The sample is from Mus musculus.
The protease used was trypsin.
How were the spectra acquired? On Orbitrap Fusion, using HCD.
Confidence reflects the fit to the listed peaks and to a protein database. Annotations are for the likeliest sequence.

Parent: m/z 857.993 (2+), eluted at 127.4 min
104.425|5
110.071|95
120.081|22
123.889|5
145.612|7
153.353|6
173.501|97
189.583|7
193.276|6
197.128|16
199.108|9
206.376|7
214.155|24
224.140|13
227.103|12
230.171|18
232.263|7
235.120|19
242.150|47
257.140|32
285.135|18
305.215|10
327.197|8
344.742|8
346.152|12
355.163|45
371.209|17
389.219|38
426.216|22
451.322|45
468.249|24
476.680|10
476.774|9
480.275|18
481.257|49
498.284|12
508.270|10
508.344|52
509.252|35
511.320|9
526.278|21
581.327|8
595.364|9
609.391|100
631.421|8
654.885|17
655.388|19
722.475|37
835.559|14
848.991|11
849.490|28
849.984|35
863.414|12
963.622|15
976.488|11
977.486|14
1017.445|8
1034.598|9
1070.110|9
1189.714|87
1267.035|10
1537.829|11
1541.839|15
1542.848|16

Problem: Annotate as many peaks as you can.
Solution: 110.071 is immonium H, 120.081 is immonium F, 199.108 is int. PE-28, 214.155 is a2, 224.140 is b2-18, 227.103 is int. PE, 235.120 is int. HP, 242.150 is b2, 257.140 is int. FH-28, 285.135 is int. FH, 305.215 is intact tag, 355.163 is int. PEQ, 371.209 is b3-18, 389.219 is b3, 451.322 is y1, 468.249 is int. PEQL, 498.284 is a4, 508.270 is b4-18, 508.344 is y2, 509.252 is b4-17, 526.278 is b4, 581.327 is int. PEQLI, 595.364 is y8^2, 609.391 is y3, 654.885 is y9-18^2, 655.388 is y9-18^2 iso1, 722.475 is y4, 835.559 is y5, 848.991 is precursor-18^2, 849.490 is precursor-17^2, 849.984 is precursor-17^2 iso1, 863.414 is b7-17, 963.622 is y6, 976.488 is b8-17, 977.486 is b8-17 iso1, 1189.714 is y8

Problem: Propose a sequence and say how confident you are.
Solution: QLFHPEQLITGK[+304.2071] (confidence 99%)

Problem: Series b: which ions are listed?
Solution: b2, b3 and b4.

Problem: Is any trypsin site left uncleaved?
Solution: Zero missed sites.